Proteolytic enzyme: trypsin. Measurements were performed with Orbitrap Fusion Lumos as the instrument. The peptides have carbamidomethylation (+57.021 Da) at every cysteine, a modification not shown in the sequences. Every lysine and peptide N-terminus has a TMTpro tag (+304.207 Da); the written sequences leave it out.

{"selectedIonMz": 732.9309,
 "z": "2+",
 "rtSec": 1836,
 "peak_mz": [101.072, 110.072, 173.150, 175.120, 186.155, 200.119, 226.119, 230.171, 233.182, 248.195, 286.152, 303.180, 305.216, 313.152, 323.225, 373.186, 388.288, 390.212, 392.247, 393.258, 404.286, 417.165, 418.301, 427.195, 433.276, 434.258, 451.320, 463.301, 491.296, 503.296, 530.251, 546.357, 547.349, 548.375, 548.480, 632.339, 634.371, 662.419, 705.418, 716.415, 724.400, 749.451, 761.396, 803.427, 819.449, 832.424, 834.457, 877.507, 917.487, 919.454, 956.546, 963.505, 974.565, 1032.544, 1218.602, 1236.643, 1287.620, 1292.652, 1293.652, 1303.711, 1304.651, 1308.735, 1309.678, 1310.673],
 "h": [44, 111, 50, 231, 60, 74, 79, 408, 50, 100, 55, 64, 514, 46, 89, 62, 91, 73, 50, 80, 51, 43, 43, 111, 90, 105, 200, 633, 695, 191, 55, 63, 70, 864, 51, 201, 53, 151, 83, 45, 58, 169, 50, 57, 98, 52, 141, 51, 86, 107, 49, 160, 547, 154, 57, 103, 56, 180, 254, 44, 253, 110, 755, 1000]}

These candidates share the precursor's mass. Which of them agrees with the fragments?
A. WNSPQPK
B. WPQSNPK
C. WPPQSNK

WPQSNPK, option B. b and y ions that find a matching peak: 5 for A, 10 for B and 4 for C.

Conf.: 99%
Labelled peaks: 451.32 = y1 | 548.38 = y2 | 662.42 = y3 | 749.45 = y4 | 877.51 = y5 | 974.57 = y6 | 491.30 = b1 | 716.42 = b3 | 803.43 = b4 | 917.49 = b5 | 956.55 = y6-18 | 463.30 = a1 | 313.15 = int. PQS | 427.20 = int. PQSN | 101.07 = imm Q | 305.22 = intact tag
Probably co-isolated: ELSAEELSQR [z=2] - 175.12 = y1 | 303.18 = y2 | 390.21 = y3 | 503.30 = y4 | 632.34 = y5 | 634.37 = b3 | 705.42 = b4 | 832.42 = y7 | 834.46 = b5 | 919.45 = y8 | 963.51 = b6